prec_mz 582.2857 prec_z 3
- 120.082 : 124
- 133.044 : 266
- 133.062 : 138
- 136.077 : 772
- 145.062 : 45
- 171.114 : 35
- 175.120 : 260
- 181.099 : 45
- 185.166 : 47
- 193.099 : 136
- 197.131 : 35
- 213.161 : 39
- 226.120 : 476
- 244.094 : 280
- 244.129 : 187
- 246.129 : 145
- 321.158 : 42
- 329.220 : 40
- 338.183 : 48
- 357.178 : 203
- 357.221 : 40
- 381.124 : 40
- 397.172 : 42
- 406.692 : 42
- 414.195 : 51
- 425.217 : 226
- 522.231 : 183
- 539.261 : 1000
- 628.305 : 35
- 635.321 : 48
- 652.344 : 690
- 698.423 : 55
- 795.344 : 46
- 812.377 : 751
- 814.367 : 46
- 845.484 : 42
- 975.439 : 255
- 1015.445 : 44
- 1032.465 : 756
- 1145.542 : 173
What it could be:
* GSVIDQLGYC[Carbamidomethyl]INSYR: 0.99
Molecular formula: C75H117N21O25S | Calculated mass: 1743.8250 Da | Share of listed intensity explained: 88% | Backbone bonds with an ion: 11 of 14 | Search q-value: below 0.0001 | Precursor neutral mass: 1743.835 Da
Fragment matches:
175.120  y1
338.183  y2
425.217  y3
539.261  y4
652.344  y5
812.377  y6
406.692  y6²⁺
975.439  y7
1032.465  y8
1145.542  y9
145.062  b2
244.129  b3
321.158  y2-NH3
522.231  y4-NH3
635.321  y5-NH3
795.344  y6-NH3
1015.445  y8-NH3
628.305  y10-H2O²⁺
226.120  b3-H2O
171.114  int LG
185.166  int VI-CO
213.161  int VI
244.094  int DQ
357.178  int IDQ
381.124  int GYC[Carbamidomethyl]
133.044  immonium C(cam)
136.077  immonium Y

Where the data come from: Sample origin: Arabidopsis thaliana. Proteolysis was carried out with trypsin. Which instrument? Q Exactive.